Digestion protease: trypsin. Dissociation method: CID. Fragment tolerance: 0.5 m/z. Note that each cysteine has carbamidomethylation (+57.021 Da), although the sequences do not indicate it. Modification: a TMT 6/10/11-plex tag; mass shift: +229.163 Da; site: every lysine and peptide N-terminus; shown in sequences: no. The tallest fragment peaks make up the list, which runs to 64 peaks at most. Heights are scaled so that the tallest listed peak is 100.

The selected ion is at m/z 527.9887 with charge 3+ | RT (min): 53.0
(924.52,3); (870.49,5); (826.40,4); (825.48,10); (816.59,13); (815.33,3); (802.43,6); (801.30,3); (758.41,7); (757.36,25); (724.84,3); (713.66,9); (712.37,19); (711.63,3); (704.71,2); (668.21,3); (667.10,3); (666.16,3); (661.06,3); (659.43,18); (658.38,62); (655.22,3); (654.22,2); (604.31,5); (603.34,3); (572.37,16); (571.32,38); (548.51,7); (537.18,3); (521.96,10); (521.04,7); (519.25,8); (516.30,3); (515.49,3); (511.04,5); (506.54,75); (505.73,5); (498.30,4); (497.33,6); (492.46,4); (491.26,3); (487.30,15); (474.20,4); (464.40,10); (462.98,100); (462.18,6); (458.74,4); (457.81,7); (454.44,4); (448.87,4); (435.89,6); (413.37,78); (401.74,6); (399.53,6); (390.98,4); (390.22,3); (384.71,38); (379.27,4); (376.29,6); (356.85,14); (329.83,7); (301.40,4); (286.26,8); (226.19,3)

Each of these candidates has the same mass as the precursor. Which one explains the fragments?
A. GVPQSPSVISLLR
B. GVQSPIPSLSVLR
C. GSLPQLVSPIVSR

C - GSLPQLVSPIVSR. Looking at matched b and y ions, we get 2 for A, 2 for B and 14 for C.

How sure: 0.99
Assignments: y_5++ at 286.26 | y_6++ at 329.83 | b_5++ at 356.85 | y_7++ at 379.27 | b_6++ at 413.37 | y_8++ at 435.89 | b_7++ at 462.98 | y_4+ at 474.20 | b_3+ at 487.30 | b_8++ at 506.54 | parent-H2O+++ at 521.96 | y_5+ at 571.32 | y_5+ 13C at 572.37 | y_6+ at 658.38 | y_6+ 13C at 659.43 | b_5+ at 712.37 | y_7+ at 757.36 | y_7+ 13C at 758.41 | b_6+ at 825.48 | b_6+ 13C at 826.40 | y_8+ at 870.49 | b_7+ at 924.52